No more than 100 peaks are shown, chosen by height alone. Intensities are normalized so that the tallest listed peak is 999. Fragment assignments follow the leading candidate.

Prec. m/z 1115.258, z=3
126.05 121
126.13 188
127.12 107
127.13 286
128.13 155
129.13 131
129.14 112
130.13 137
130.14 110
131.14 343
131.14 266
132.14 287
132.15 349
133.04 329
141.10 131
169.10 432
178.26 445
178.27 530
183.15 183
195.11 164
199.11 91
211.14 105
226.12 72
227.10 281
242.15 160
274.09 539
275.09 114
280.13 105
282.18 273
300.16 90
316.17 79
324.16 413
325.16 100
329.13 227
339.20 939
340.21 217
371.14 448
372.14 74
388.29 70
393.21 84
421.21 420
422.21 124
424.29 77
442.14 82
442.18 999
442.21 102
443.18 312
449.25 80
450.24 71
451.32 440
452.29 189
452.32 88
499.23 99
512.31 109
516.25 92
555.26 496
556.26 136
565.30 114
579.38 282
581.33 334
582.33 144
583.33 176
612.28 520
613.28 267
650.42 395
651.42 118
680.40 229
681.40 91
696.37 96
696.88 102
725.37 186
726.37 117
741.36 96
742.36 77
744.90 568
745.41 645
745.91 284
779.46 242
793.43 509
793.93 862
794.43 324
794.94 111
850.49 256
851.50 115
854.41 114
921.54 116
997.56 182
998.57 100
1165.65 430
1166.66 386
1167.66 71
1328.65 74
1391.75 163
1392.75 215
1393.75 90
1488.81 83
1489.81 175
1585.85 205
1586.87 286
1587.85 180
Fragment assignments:
* 451.32 = y1 +K(tmtpro)
* 579.38 = y2 +Q
* 650.42 = y3 +A
* 779.46 = y4 +E
* 850.49 = y5 +A
* 997.56 = y6 +F
* 1165.65 = y8 +PA
* 583.33 = y8²⁺
* 1391.75 = y10 +PE
* 696.37 = y10²⁺
* 1488.81 = y11 +P
* 744.90 = y11²⁺
* 1585.85 = y12 +P
* 793.43 = y12²⁺
* 274.09 = b2 +(ac)-AC(cam)
* 371.14 = b3 +P
* 442.18 = b4 +A
* 555.26 = b5 +L
* 612.28 = b6 +G
* 725.37 = b7 +L
* 854.41 = b8 +E
* 141.10 = PA-CO internal
* 169.10 = PA internal
* 183.15 = PL-CO internal
* 195.11 = PP internal
* 199.11 = PE-CO internal
* 211.14 = PL internal
* 226.12 = QP internal
* 227.10 = PE internal
* 242.15 = LQ internal
* 282.18 = PAL internal
* 300.16 = GLE internal
* 316.17 = PAF internal
* 324.16 = PEP internal
* 329.13 = C(cam)PA internal
* 339.20 = LQP internal
* 421.21 = PEPP internal
* 442.21 = C(cam)PAL internal
* 452.29 = LQPL internal
* 516.25 = PAFAE internal
* 565.30 = PLQPE internal
* 581.33 = PALGLE internal
* 133.04 = imm. C(cam)
* 126.13 = tag reporter
* 127.12 = tag reporter
* 127.13 = tag reporter
* 128.13 = tag reporter
* 129.13 = tag reporter
* 129.14 = tag reporter
* 130.13 = tag reporter
* 130.14 = tag reporter
* 131.14 = tag reporter
* 131.14 = tag reporter
* 132.14 = tag reporter
* 132.15 = tag reporter
* 275.09 = b2+i
* 325.16 = PEP internal+i
* 340.21 = LQP internal+i
* 372.14 = b3+i
* 422.21 = PEPP internal+i
* 443.18 = b4+i
* 452.32 = y1+i
* 556.26 = b5+i
* 582.33 = PALGLE internal+i
* 613.28 = b6+i
* 651.42 = y3+i
* 726.37 = b7+i
* 745.41 = y11²⁺+i
* 745.91 = y11²⁺+2i
* 793.93 = y12²⁺+i
* 794.43 = y12²⁺+2i
* 794.94 = y12²⁺+3i
* 851.50 = y5+i
* 998.57 = y6+i
* 1166.66 = y8+i
* 1167.66 = y8+2i
* 1392.75 = y10+i
* 1393.75 = y10+2i
* 1586.87 = y12+i
Candidates:
- (ac)-AC(cam)PALGLEVLQPLQPEPPPEPAFAEAQK(tmtpro), probability 0.99
Modifications: acetylation on the N-terminus, carbamidomethylation on C2 and a TMTpro tag on K28 | Molecular formula: C146[13C]7H240N34[15N]2O45S | Theoretical neutral mass: 3342.7495 Da | Bond coverage: 17 of 27 | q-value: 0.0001 | From protein: LIM and calponin homology domains-containing protein 1 (Limch1, Q3UH68) | Position in protein: 2-29 | Residues whose order the peaks leave open: A1-C2, V9-E16, P19-E20, P21-A22

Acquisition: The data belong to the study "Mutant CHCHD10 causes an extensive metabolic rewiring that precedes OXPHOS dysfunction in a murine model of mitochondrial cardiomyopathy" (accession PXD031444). Species sampled: Mus musculus. Sample details: material: heart. Protein cleavage by trypsin. Spectra from Orbitrap Fusion Lumos, fragmentation method HCD.